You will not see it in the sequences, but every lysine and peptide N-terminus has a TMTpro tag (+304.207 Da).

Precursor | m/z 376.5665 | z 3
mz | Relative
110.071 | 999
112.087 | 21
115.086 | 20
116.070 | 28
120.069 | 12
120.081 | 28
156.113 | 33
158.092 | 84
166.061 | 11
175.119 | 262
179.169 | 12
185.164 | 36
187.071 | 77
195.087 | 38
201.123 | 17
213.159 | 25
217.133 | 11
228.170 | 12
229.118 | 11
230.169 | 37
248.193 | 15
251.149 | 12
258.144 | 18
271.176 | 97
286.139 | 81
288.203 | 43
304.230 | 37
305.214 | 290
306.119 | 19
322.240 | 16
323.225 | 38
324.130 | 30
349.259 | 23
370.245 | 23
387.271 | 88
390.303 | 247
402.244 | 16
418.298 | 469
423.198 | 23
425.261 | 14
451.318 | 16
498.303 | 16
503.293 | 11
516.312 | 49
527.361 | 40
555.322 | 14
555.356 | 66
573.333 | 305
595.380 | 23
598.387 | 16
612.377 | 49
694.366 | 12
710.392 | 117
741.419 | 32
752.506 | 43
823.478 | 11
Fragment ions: 175.119 y1, 288.203 y2, 387.271 y3, 516.312 y4, 573.333 y5, 710.392 y6, 418.298 b1, 555.356 b2, 612.377 b3, 741.419 b4, 158.092 y1-NH3, 271.176 y2-NH3, 370.245 y3-NH3, 498.303 y4-H2O, 555.322 y5-H2O, 390.303 a1, 527.361 a2, 185.164 internal VI-CO, 187.071 internal GE, 195.087 internal HG, 201.123 internal EV-CO, 213.159 internal VI, 229.118 internal EV, 286.139 internal GEV, 306.119 internal HGE-H2O, 324.130 internal HGE, 423.198 internal HGEV, 110.071 immonium H, 112.087 immonium R-NH3, 305.214 intact tag
Proposed sequence: LHGEVIR
Certainty: likely
Alternative assignments: LHGEVLR [long shot]
I/L variants: identical fragment masses.
Neutral mass: 1126.678 Da

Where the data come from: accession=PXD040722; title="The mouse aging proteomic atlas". This sample is of Mus musculus origin. The sample: strain: C57BL/6J; genotype: wild type; mixed in run: ages 6, 15, 24 and 30 months. Peptides were produced with trypsin as the protease. Run on Orbitrap Fusion Lumos.